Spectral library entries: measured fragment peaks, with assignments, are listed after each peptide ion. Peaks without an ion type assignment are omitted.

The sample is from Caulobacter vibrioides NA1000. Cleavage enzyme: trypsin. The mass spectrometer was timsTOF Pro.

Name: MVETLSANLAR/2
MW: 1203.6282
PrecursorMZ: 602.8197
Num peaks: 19
203.124 6 a(2)
231.119 7 b(2)
359.235 6 y(3)
360.158 15 b(3)
423.244 2 y(8)^2
443.196 17 b(4)-18
461.208 14 b(4)
473.285 12 y(4)
528.292 4 y(10)-18^2
544.321 23 y(5)
556.277 8 b(5)-18
631.350 100 y(6)
643.313 3 b(6)-18
661.320 5 b(6)
744.433 51 y(7)
845.481 51 y(8)
956.513 6 y(9)-18
974.521 92 y(9)
1073.598 9 y(10)
Confidence: high